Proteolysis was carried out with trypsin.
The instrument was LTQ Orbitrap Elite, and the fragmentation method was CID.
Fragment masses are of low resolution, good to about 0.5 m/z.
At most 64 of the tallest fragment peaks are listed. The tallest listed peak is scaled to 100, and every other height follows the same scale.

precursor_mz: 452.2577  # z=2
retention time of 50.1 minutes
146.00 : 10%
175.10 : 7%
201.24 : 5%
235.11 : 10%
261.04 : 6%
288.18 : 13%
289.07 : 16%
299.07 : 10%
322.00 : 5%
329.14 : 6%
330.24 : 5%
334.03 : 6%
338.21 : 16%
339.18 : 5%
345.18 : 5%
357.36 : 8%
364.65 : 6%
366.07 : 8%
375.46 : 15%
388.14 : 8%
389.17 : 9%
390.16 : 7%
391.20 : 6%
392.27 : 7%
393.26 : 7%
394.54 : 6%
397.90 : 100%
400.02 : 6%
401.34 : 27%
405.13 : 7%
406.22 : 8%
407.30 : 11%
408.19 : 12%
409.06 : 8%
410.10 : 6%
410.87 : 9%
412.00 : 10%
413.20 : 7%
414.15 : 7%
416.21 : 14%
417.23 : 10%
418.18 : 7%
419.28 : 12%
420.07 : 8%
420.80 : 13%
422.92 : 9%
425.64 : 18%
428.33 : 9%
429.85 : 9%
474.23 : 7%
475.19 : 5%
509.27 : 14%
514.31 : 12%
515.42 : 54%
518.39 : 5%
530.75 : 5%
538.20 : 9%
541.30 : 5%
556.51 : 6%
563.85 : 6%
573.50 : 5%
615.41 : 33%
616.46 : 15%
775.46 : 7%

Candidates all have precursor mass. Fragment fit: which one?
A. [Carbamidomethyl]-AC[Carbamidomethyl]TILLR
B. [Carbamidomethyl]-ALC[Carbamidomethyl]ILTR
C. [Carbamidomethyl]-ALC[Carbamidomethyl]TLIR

A, which is [Carbamidomethyl]-AC[Carbamidomethyl]TILLR.

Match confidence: good, 90%
Fragment matches: 615.41 [y5] | 401.34 [y3] | 289.07 [b2] | 616.46 [y5 13C] | 288.18 [y2] | 514.31 [y4] | 388.14 [y6++] | 175.10 [y1] | 775.46 [y6] | 390.16 [b3] | 261.04 [a2]